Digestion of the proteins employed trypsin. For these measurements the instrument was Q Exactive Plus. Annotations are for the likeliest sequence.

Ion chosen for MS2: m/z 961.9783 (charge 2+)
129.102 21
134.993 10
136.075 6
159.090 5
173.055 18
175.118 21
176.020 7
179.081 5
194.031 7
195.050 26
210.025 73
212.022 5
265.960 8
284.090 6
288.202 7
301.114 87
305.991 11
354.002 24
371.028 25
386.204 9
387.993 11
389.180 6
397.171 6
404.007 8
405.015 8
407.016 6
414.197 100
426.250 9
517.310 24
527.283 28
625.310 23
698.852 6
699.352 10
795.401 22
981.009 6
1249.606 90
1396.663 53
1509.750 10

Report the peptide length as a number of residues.
The peptide is 15 residues long.

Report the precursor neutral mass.
1921.942 Da; that is (m/z − 1.00728) times 2.

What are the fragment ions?
175.118 [y1], 517.310 [y4], 795.401 [y6], 1249.606 [y10], 625.310 [y10++], 1396.663 [y11], 698.852 [y11++], 1509.750 [y12], 173.055 [b1], 301.114 [b2], 414.197 [b3], 527.283 [b4], 284.090 [b2-NH3], 397.171 [b3-NH3], 386.204 [a3], 136.075 [Y immonium], 699.352 [y11++ isotope]

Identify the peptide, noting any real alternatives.
[+43.0058]-EQIIFPEIDYDKVDR - strong, 90%

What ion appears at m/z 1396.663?
What appears at m/z 1396.663 is y11, namely the last 11 residues (FPEIDYDKVDR), charge 1+.

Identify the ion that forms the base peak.
m/z 414.197 is identified as b3, representing the first 3 residues (EQI), charge 1+.

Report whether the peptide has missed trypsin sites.
Missed sites: 1, after K12.